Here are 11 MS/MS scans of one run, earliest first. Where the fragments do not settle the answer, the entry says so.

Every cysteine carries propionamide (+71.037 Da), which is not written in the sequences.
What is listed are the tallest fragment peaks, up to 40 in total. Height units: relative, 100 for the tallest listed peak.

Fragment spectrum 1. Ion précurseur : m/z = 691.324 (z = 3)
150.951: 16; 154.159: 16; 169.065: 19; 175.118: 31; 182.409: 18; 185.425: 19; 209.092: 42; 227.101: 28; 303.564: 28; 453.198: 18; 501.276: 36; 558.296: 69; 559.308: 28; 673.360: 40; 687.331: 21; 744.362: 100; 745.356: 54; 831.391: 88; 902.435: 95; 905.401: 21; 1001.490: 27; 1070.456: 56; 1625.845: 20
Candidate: EPPESTAGTAEVASGEGPTGAR at M+1
Probability correct: 0.90
Runners-up: -
Modified residues: none; Neutral mass: 2070.950 Da (M+1 peak)
Peak annotations: y1 = 175.118; b2-H2O = 209.092; b2 = 227.101; b4 = 453.198; y5 = 501.276; y6 = 558.296; y7 = 687.331; y8 = 744.362; y9 = 831.391; y10 = 902.435; y11 = 1001.490; b11 = 1070.456

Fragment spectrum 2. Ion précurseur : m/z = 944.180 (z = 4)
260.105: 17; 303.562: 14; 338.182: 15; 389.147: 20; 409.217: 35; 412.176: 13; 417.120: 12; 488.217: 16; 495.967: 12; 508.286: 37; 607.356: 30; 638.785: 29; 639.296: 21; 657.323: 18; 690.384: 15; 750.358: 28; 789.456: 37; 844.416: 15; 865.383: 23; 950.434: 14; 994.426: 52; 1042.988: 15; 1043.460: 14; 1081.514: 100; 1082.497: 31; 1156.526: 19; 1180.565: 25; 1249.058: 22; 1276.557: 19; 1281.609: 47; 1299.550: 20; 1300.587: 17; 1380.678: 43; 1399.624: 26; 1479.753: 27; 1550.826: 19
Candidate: ADDKVQPGEQCMYILHANPEQGPGQEDSNCVTR at M+2
Probability correct: 0.40
Runners-up: ADDKVQPGEQCMYILHAN[Deamidated]PEQGPGQEDSNCVTR at M+1 (0.15); something unlisted (0.45)
Neutral mass: 3772.691 Da (M+2 peak)
Peak annotations, assuming the first: y11^2+ = 638.785; b6 = 657.323; y6 = 750.358; y7 = 865.383; b16^2+ = 950.434; y8 = 994.426; b18^2+ = 1042.988; b19-H2O^2+ = 1082.497; y11 = 1276.557

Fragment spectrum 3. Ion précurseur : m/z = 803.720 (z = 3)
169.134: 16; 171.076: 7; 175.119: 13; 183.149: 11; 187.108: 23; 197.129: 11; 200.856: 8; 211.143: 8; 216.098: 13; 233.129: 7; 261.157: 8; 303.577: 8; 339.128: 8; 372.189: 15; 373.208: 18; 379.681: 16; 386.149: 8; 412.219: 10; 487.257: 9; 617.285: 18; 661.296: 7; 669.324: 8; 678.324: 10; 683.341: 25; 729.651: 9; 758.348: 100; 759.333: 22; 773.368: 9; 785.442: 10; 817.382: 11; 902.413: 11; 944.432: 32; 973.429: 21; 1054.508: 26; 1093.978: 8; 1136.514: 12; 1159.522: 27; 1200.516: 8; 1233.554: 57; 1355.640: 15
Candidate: SVGQPLTGQGEPVSQWPCNPEK
Probability correct: 0.90
Runners-up: -
Modified residues: only the fixed ones; Neutral mass: 2408.138 Da
Peak annotations: PV-CO internal = 169.134; PL-CO internal = 183.149; b2 = 187.108; PV internal = 197.129; PL internal = 211.143; SQ internal = 216.098; b4 = 372.189; y3 = 373.208; y6^2+ = 379.681; PCN internal = 386.149; PVSQ internal = 412.219; y4 = 487.257; y5 = 661.296; y11-H2O^2+ = 669.324; y11^2+ = 678.324; y6 = 758.348; y7 = 944.432; b11 = 1054.508; y9 = 1159.522; y11 = 1355.640

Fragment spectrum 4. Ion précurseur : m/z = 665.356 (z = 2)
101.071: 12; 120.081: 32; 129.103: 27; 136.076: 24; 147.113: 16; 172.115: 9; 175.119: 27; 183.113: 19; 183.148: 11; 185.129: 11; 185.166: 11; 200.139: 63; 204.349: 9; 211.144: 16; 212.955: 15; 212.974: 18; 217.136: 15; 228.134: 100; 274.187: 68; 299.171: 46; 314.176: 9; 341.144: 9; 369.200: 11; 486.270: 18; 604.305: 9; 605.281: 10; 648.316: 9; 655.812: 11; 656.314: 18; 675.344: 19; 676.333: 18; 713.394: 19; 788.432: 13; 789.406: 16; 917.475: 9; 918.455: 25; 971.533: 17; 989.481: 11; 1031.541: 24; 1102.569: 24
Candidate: NLALELAESN[Deamidated]VR
Probability correct: 0.98
Runners-up: -
Modified residues: deamidation on N10; Neutral mass: 1328.697 Da
Peak annotations: y1 = 175.119; LA internal = 185.129; a2 = 200.139; b2 = 228.134; y2 = 274.187; b3 = 299.171; y5 = 605.281; y6 = 676.333; y7 = 789.406; y8 = 918.455; y9 = 1031.541; y10 = 1102.569

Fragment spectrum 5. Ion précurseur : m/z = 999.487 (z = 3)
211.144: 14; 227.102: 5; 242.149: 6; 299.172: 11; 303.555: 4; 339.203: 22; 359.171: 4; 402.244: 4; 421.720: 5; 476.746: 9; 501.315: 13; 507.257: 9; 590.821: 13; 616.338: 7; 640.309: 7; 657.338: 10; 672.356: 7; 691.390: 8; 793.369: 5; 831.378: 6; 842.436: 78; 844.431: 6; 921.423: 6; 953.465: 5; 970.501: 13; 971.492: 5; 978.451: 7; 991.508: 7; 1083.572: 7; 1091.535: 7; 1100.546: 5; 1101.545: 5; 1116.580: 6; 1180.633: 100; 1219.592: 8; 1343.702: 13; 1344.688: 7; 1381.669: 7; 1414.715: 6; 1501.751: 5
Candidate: ALNPNFCFLQCTSAYPLQPEDVNLR at M+1
Probability correct: 0.99
Runners-up: -
Modified residues: only the fixed ones; Neutral mass: 2995.439 Da (M+1 peak)
Peak annotations: PL internal = 211.144; PE internal = 227.102; LQ internal = 242.149; b3 = 299.172; PLQ internal = 339.203; PNF internal = 359.171; y3 = 402.244; y7^2+ = 421.720; y8-H2O^2+ = 476.746; y4 = 501.315; y10^2+ = 590.821; y5 = 616.338; b6-NH3 = 640.309; b6 = 657.338; y11^2+ = 672.356; PNFCFL internal = 793.369; b7 = 831.378; y7 = 842.436; y8-NH3 = 953.465; y8 = 970.501; b8 = 978.451; y9 = 1083.572; b9 = 1091.535; y10 = 1180.633; b10 = 1219.592; y11 = 1343.702; y12 = 1414.715; y13 = 1501.751

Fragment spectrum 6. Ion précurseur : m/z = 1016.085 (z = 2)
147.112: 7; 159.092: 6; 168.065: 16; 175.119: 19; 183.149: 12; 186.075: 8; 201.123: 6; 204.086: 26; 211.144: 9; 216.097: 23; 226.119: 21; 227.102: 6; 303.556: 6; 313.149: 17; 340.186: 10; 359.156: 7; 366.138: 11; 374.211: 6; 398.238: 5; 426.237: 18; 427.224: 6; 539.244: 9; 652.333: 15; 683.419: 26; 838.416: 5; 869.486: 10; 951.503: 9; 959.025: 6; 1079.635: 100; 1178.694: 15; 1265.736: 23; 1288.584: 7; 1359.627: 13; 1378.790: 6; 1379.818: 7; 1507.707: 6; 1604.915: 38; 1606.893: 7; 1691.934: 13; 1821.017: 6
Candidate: LPQSPELSVPIWPVLQAR at M+1
Probability correct: 0.90
Runners-up: -
Modified residues: none; Neutral mass: 2030.155 Da (M+1 peak)
Peak annotations: Imm-W = 159.092; y1 = 175.119; a2 = 183.149; LS internal = 201.123; b2 = 211.144; QS internal = 216.097; PQ internal = 226.119; PE internal = 227.102; PQS internal = 313.149; PEL internal = 340.186; y3 = 374.211; a4 = 398.238; b4 = 426.237; PQSPE internal = 539.244; b6 = 652.333; y6 = 683.419; y7 = 869.486; b9 = 951.503; y17^2+ = 959.025; y9 = 1079.635; y10 = 1178.694; y11 = 1265.736; y14 = 1604.915; y15 = 1691.934

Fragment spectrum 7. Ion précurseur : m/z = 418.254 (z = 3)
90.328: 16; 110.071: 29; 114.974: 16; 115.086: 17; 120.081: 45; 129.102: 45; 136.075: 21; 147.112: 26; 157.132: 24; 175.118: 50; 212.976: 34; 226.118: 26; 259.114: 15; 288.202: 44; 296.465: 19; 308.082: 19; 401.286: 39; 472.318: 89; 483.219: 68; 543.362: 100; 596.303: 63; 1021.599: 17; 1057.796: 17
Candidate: DPQAALLAALLR at M+1
Probability correct: 0.99
Runners-up: -
Modified residues: none; Neutral mass: 1251.740 Da (M+1 peak)
Peak annotations: y1 = 175.118; PQ internal = 226.118; y2 = 288.202; y3 = 401.286; y4 = 472.318; b5 = 483.219; y5 = 543.362; b6 = 596.303

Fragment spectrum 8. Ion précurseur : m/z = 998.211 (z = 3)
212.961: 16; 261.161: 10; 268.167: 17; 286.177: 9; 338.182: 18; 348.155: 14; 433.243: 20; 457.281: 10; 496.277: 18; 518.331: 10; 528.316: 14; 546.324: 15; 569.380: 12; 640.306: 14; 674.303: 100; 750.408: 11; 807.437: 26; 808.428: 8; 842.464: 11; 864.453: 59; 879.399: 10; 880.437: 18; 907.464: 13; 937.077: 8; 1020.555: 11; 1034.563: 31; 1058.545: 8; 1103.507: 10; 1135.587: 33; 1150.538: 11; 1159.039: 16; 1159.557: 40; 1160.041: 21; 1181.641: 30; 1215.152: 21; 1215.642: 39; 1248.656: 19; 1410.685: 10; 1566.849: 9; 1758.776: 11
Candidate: ATLFLPPGSGPFPGIIDIYGIGGGLLEYR at M+2
Probability correct: 0.90
Runners-up: -
Modified residues: none; Neutral mass: 2991.611 Da (M+2 peak)
Peak annotations: b3-H2O = 268.167; b3 = 286.177; y2 = 338.182; b4 = 433.243; PGIID internal = 496.277; a5 = 518.331; b5-H2O = 528.316; b5 = 546.324; y6 = 750.408; y7 = 807.437; y8 = 864.453; b11-H2O = 1020.555; y10 = 1034.563

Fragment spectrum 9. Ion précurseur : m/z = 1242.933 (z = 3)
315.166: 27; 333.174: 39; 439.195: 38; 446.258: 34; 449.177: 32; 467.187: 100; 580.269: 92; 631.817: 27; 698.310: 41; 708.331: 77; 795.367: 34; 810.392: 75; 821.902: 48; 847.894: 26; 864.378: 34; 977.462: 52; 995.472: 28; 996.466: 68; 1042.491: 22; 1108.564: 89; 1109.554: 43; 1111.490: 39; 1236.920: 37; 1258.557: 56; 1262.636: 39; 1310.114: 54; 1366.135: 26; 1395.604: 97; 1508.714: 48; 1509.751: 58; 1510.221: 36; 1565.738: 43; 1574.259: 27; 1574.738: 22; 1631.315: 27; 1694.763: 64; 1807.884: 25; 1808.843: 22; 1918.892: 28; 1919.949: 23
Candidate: unknown
Neutral mass: 3725.777 Da

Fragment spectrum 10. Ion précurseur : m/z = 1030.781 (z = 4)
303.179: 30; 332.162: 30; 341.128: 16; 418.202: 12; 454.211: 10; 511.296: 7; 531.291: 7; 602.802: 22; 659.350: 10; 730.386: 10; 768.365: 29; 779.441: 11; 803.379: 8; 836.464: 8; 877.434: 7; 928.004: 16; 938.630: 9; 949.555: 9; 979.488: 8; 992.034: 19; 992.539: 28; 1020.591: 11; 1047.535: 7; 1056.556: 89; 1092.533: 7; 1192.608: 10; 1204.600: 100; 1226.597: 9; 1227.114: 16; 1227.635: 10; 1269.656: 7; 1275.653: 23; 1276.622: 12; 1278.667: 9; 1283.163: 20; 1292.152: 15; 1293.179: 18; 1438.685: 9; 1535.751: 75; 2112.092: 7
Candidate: HSGLLSALGLALADVVHEAQEPCSLPYAPETFAQLDQR at M+2
Probability correct: 0.90
Runners-up: -
Modified residues: only the fixed ones; Neutral mass: 4119.095 Da (M+2 peak)
Peak annotations: y2 = 303.179; PYA internal = 332.162; y3 = 418.202; y4 = 531.291; y10^2+ = 602.802; y5 = 659.350; y6 = 730.386; y13^2+ = 768.365; b8 = 779.441; b9 = 836.464; b19^2+ = 928.004; b10 = 949.555; b20^2+ = 992.034; b20^2+ isotope = 992.539; b11 = 1020.591; b30^3+ = 1047.535; b21^2+ = 1056.556; y10 = 1204.600; b24-H2O^2+ = 1226.597; b24-NH3^2+ = 1227.114; y11 = 1275.653; b25-H2O^2+ = 1283.163; b25^2+ = 1292.152; y12 = 1438.685; y13 = 1535.751; b21 = 2112.092

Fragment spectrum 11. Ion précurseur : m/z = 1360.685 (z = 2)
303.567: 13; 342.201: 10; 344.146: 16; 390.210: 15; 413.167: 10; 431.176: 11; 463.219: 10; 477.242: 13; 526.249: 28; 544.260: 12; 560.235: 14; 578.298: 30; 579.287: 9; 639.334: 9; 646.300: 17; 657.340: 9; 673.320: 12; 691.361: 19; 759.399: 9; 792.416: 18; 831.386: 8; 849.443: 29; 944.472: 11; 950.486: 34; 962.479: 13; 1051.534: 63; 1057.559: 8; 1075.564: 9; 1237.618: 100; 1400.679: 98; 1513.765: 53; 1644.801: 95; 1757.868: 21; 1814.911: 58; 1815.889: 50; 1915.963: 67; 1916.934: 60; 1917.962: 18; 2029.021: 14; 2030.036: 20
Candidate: FSLDDLLTGIMLYWTTGTITSSQR at M+1
Probability correct: 0.99
Runners-up: -
Modified residues: none; Neutral mass: 2719.355 Da (M+1 peak)
Peak annotations: DLL internal = 342.201; LDD internal = 344.146; y3 = 390.210; SLDD internal = 431.176; b4 = 463.219; y4 = 477.242; b5-H2O = 560.235; y5 = 578.298; b6-H2O = 673.320; y7 = 792.416; y8 = 849.443; b9-H2O = 944.472; y9 = 950.486; b9 = 962.479; y10 = 1051.534; b10-H2O = 1057.559; b10 = 1075.564; y11 = 1237.618; y12 = 1400.679; y13 = 1513.765; y14 = 1644.801; y15 = 1757.868; y16 = 1814.911; y17 = 1915.963; b18 = 2029.021; b18 isotope = 2030.036

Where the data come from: Source organism: Bos taurus. Experimental condition: strain: German Holstein; material: kidney cortex and medulla; medium: total mixed ration, 15% crude protein. Digestion of the proteins employed trypsin. Mass spectrometer used: Q Exactive HF.